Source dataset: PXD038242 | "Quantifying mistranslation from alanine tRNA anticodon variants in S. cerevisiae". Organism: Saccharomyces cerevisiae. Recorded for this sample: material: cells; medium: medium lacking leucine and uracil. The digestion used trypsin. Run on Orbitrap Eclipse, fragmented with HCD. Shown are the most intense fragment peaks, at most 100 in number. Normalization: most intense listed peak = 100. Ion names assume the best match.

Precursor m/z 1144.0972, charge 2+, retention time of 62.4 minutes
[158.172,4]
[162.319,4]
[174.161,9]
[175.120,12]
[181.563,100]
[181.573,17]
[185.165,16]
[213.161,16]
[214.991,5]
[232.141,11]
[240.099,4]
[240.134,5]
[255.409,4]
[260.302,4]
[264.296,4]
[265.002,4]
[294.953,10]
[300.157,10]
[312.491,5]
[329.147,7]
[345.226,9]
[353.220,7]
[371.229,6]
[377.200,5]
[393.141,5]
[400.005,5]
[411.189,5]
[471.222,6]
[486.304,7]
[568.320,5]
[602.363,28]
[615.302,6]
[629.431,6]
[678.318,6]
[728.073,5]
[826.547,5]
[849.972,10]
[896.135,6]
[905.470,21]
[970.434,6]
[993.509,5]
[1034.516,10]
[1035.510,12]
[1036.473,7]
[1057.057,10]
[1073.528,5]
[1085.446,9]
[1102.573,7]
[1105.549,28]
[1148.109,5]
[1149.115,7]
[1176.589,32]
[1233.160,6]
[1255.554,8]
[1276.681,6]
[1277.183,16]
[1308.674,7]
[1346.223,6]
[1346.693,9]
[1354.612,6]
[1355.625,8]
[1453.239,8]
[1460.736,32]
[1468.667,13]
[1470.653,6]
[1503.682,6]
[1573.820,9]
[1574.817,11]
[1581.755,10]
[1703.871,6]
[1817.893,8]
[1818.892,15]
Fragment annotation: y1 +R (175.12), y2 +G (232.14), y3 +I (345.23), y5 +SK[Acetyl] (602.36), y8 +STD (905.47), y9 +E (1034.52), y10 +A (1105.55), y11 +A (1176.59), y12 +K[Acetyl] (1346.69), y13 +N (1460.74), y14 +L (1573.82), y16 +DE (1817.89), b2 +IV (213.16), b4 +AS (371.23), b4-H2O (353.22), a2 (185.17), y9 M+1 (1035.51), y14 M+1 (1574.82), y16 M+1 (1818.89)
Putative peptide: IVASVDELNK[Acetyl]AAESTDSK[Acetyl]IGR
Match confidence: 90%
Formula: C96H163N27O37 | Explained intensity: 39% | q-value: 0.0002 | Observed mass: 2286.180 Da